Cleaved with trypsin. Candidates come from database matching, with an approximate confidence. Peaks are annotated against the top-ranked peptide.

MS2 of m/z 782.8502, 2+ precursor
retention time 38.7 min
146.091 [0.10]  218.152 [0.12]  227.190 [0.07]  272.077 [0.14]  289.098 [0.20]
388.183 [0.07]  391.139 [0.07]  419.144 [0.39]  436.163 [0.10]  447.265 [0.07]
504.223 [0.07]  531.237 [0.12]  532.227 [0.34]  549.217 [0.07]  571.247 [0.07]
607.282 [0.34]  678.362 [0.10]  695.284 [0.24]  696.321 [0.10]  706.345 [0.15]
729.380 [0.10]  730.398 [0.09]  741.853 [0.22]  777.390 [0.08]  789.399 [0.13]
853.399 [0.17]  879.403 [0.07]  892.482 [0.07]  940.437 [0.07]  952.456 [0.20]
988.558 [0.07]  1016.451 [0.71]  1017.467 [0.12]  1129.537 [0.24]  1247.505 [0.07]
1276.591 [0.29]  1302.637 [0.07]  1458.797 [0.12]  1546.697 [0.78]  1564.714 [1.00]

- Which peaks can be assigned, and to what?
  218.152 is y2+ +AK | 447.265 is y4+ +QT | 607.282 is y5+ +C(+57.02) | 706.345 is y6+ +V | 853.399 is y7+ +M(+15.99) | 1016.451 is y8+ +Y | 1129.537 is y9+ +L | 1276.591 is y10+ +F | 289.098 is b2+ +QC(+57.02) | 436.163 is b3+ +F | 789.399 is y7-CH4SO+ | 952.456 is y8-CH4SO+ | 272.077 is b2-NH3+ | 419.144 is b3-NH3+ | 531.237 is b4-H2O+ | 532.227 is b4-NH3+ | 695.284 is b5-NH3+ | 940.437 is b7-H2O+ | 1017.467 is y8+ 13C

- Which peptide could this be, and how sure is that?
  QC(+57.02)FLYM(+15.99)VC(+57.02)QTAK (99%)

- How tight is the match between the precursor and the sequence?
  Theoretical m/z 782.8515; mass error -1.6 ppm.

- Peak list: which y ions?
  y2, y4, y5, y6, y7, y8, y9 and y10.

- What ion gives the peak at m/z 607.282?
  It is y5+ at m/z 607.282: the last 5 residues (CQTAK), charge 1+.